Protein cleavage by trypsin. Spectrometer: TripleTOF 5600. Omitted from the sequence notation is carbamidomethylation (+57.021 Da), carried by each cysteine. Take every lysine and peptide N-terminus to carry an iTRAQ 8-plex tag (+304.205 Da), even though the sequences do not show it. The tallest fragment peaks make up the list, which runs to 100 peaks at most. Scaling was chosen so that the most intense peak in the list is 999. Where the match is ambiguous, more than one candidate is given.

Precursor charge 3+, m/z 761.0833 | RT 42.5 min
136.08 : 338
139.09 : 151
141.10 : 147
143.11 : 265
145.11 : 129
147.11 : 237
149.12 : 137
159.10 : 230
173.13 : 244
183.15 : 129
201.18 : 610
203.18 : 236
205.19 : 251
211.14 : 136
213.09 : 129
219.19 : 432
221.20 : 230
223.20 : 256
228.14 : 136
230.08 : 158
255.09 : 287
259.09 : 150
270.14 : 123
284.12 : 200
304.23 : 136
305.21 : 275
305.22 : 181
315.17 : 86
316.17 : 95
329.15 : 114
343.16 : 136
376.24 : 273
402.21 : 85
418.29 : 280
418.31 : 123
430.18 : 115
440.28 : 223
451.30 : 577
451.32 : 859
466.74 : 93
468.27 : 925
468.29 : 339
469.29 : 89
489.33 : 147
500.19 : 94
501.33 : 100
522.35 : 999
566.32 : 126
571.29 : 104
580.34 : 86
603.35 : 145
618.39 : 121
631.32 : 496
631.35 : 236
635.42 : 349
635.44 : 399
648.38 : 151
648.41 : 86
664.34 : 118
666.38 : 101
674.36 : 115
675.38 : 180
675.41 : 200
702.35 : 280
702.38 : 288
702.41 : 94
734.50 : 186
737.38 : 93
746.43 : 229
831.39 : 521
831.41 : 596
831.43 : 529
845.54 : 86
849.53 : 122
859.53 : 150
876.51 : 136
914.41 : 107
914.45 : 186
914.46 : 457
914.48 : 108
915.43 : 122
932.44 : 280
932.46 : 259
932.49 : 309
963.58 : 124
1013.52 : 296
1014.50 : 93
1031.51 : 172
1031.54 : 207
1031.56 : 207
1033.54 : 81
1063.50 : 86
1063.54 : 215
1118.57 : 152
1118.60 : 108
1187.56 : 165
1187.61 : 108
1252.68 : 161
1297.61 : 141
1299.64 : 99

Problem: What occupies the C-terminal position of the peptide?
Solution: K = lysine.

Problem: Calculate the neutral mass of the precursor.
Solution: 2280.228 Da, from (m/z − 1.00728) × 3.

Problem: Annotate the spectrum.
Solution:
  451.32 y1
  522.35 y2
  635.44 y3
  734.50 y4
  849.53 y5
  963.58 y6
  675.41 y10 2+
  631.35 b2
  702.38 b3
  831.41 b4
  932.46 b5
  1031.54 b6
  1118.57 b7
  914.46 b5-H2O
  1013.52 b6-H2O
  1187.61 b8-H2O
  440.28 a1
  603.35 a2
  315.17 int(SLN)
  329.15 int(NDV)
  136.08 immonium Y

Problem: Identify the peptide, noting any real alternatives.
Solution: YYAETVSSLNDVLAK - 0.99

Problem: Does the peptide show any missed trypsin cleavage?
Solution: Missed cleavages: none.

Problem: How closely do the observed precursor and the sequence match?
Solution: The error is -8.0 ppm, given a calculated m/z of 761.0894.

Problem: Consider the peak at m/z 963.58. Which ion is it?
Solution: mz=963.58; ion=y6; description=the last 6 residues (NDVLAK), charge 1+

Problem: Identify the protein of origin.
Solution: 16 kDa subunit of oxygen evolving system of photosystem II (Ahy_A02g009518, A0A445EH87), residues 220 to 234 (other genes whose proteins hold it: 1).